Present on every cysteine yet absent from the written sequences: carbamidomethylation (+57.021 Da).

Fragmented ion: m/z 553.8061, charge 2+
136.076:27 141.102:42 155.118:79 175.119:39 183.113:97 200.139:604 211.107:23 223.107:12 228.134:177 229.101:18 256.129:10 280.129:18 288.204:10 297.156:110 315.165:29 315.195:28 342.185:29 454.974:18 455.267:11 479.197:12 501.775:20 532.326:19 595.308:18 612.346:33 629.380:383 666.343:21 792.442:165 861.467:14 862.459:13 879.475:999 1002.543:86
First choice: NISYPMILR
Certainty: firm, 99%
Modified residues: none
Cleavages seen: 6 of 8
Species: Homo sapiens
Neutral mass: 1105.598 Da
Order not fixed by the main ion series: N1-I2, M6-I7
What each peak is: y1 at 175.119, y2 at 288.204, y4 at 532.326, y5 at 629.380, y5(2+) at 315.195, y6 at 792.442, y7 at 879.475, b2 at 228.134, b3 at 315.165, y7-18 at 861.467, b2-17 at 211.107, b3-18 at 297.156, a2 at 200.139, internal PM at 229.101, internal PMI at 342.185, internal PMIL at 455.267, internal SYPM at 479.197, Imm-Y at 136.076

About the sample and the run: Material from Homo sapiens was analysed. The enzyme used for digestion was trypsin. Fragmentation method: HCD.